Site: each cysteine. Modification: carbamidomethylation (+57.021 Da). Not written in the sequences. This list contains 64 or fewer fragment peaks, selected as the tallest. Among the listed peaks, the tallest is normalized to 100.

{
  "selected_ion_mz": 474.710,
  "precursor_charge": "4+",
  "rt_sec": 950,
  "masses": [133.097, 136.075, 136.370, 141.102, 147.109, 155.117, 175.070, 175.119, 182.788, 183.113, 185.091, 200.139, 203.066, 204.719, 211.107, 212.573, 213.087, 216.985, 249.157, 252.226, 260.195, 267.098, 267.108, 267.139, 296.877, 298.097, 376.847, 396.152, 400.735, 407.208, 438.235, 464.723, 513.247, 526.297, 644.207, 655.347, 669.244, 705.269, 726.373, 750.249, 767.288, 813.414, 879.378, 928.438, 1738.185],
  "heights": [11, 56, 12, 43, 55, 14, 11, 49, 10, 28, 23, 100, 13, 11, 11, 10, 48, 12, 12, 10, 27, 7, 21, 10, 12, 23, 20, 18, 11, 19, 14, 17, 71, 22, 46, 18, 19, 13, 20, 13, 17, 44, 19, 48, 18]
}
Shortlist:
1. NICHGSDSPDSAEHELK	good
PTMs: only the fixed ones | Elemental formula: C76H118N24O31S | Matched intensity: 39% | Bonds covered: 7 of 16 | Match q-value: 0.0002 | Protein match: Nucleoside diphosphate kinase (PTTT1_LOCUS5906, A0A8J9X075) | Precursor neutral mass: 1894.811 Da | Residues whose order the peaks leave open: N1-S8, H14-E15, L16-K17
Fragment matches: 200.139 [a2], 513.247 [y9^2], 928.438 [y8], 813.414 [y7], 260.195 [y2], 526.297 [y4], 726.373 [y6], 407.208 [y7^2], 655.347 [y5], 396.152 [int(EHE)], 464.723 [y8^2], 767.288 [b7-NH3], 211.107 [b2-NH3]

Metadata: The sample was prepared from Phaeodactylum tricornutum. Experimental condition: material: cells. Protease used: trypsin. Acquisition was done on Q Exactive Plus.